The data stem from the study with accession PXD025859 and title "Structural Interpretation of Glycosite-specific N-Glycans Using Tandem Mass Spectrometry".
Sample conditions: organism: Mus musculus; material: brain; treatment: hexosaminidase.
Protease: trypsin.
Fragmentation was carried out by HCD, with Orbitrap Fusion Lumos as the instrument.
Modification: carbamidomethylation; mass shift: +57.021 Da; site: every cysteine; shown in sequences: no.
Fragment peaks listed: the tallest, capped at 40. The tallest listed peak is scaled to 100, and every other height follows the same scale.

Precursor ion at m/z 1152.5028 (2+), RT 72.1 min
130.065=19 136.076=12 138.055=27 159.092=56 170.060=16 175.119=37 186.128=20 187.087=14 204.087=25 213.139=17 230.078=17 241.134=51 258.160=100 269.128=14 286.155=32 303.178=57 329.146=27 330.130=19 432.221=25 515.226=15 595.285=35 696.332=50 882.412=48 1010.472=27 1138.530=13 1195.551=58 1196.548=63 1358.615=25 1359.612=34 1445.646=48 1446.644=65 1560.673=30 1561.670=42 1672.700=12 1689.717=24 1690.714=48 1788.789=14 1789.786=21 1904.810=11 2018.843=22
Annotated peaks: y1 175.119, y2 303.178, y3 432.221, y4 595.285, y5 696.332, y6 882.412, y7 1010.472, y8 1138.530, y9 1195.551, y10 1358.615, y11 1445.646, y12 1560.673, y13 1689.717, y14 1788.789, b2 286.155, b4 515.226, y13-NH3 1672.700, b14-H2O 1690.714, a2 258.160, internal-ND 230.078, internal-VND 329.146, imm Y 136.076, imm W 159.092, y9 isotope 1196.548, y10 isotope 1359.612, y11 isotope 1446.644, y12 isotope 1561.670, y14 isotope 1789.786
What it could be:
1. WVNDVEDSYGQQWTYEQR isolated at M+1, doubtful, 30%
2. WVN[Deamidated]DVEDSYGQQWTYEQR, doubtful, 10%
3. other, tentative, 60%
Precursor neutral mass: 2302.991 Da (M+1 peak)